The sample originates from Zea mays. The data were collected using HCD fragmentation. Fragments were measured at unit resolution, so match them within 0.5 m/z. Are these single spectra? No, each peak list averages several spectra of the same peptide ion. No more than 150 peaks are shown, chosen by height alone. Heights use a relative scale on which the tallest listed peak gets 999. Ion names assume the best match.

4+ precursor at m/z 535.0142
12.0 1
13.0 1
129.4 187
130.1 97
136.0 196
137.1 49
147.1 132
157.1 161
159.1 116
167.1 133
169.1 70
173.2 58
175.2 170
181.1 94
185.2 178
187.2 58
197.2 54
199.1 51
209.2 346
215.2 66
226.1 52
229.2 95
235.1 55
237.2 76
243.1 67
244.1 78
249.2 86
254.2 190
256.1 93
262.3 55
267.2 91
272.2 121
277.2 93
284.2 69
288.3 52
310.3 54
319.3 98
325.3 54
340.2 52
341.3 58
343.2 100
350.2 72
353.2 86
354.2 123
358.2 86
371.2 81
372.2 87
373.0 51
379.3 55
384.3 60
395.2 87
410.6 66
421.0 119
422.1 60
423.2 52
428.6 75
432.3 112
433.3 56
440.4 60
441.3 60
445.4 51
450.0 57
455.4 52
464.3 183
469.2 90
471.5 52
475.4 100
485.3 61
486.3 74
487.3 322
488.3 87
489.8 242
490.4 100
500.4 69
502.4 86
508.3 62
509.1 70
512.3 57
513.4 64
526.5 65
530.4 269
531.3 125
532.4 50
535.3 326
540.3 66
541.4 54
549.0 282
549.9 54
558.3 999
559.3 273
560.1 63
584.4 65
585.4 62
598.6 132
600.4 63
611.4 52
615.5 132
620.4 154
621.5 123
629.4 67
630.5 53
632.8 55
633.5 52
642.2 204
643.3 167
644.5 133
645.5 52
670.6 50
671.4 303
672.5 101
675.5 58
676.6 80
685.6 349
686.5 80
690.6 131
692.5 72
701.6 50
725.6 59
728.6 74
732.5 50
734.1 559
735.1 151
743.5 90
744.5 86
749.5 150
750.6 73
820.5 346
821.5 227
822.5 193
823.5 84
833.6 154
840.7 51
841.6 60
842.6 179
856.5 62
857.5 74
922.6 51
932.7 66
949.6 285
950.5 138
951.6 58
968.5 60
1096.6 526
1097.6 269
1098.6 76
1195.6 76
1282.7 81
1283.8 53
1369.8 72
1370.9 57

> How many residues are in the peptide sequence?
Residues: 19.

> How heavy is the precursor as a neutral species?
Evaluating 4 × (m/z − 1.00728) gives 2136.028 Da.

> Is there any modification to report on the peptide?
No, none to report.

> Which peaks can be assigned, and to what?
  147.1 y1 +K
  310.3 y2 +Y
  464.3 y4 +PG
  620.4 y5 +R
  749.5 y6 +E
  820.5 y7 +A
  949.6 y8 +E
  475.4 y8++
  1096.6 y9 +F
  549.0 y9++
  1195.6 y10 +V
  598.6 y10++
  1282.7 y11 +S
  642.2 y11++
  1369.8 y12 +S
  685.6 y12++
  734.1 y13++ +P
  489.8 y13+++
  209.2 b2 +HA
  372.2 b3 +Y
  487.3 b4 +D
  558.3 b5 +A
  671.4 b6 +L
  130.1 y1-NH3
  676.6 y12-H2O++
  354.2 b3-H2O
  469.2 b4-H2O
  181.1 a2
  530.4 a5
  488.3 b4 iso1
  559.3 b5 iso1
  672.5 b6 iso1
  750.6 y6 iso1
  821.5 y7 iso1
  950.5 y8 iso1
  1097.6 y9 iso1
  1283.8 y11 iso1
  1370.9 y12 iso1

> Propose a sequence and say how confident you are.
HAYDALPSSVFEAERPGYK
Posterior probability: 99%

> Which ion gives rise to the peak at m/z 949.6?
Assignment for m/z 949.6: y8, i.e. the last 8 residues (EAERPGYK), charge 1+.

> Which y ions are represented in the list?
y1, y2, y4, y5, y6, y7, y8, y9, y10, y11, y12 and y13.

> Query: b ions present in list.
b2, b3, b4, b5 and b6.